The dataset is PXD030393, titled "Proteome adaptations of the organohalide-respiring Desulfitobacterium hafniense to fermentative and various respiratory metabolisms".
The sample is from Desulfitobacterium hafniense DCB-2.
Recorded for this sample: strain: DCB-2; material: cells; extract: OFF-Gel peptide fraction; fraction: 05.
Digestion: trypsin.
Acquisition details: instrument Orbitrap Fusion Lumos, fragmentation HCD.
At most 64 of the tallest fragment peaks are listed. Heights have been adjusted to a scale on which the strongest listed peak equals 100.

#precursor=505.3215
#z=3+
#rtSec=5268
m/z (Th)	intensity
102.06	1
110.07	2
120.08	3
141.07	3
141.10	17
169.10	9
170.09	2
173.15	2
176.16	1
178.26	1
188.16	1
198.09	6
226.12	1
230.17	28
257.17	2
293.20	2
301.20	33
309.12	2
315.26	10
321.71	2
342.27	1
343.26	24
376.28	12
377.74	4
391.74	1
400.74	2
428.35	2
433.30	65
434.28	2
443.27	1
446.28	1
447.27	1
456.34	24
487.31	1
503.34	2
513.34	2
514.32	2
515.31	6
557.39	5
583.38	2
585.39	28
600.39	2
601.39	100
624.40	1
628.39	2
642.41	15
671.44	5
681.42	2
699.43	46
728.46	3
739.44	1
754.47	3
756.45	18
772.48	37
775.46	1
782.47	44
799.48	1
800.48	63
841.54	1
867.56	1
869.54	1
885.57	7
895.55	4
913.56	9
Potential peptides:
  [+229.1629]-ILEGGTLPAGK[+229.1629] 0.99
Modified residues: a TMT 6/10/11-plex tag on the N-terminus and a TMT 6/10/11-plex tag on K11
Theoretical neutral mass: 1512.9281 Da
Precursor error: +9.6 ppm
Explained intensity: 87%
Bonds covered: 9 of 10
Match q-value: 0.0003
Species: Desulfitobacterium hafniense
Peak assignments: 601.39 y4; 433.30 y2; 800.48 b6; 699.43 b5; 782.47 b6-H2O; 772.48 a6; 301.20 y4^2+; 230.17 intact tag; 585.39 b3; 343.26 b1; 456.34 b2; 141.10 internal PA-CO; 642.41 b4; 376.28 y1; 315.26 a1; 169.10 internal PA; 913.56 b7; 885.57 a7; 557.39 a3; 671.44 a5; 895.55 b7-H2O; 428.35 a2; 583.38 y4-H2O; 681.42 b5-H2O; 624.40 b4-H2O; 226.12 internal PAG; 102.06 imm. E; 487.31 y3-NH3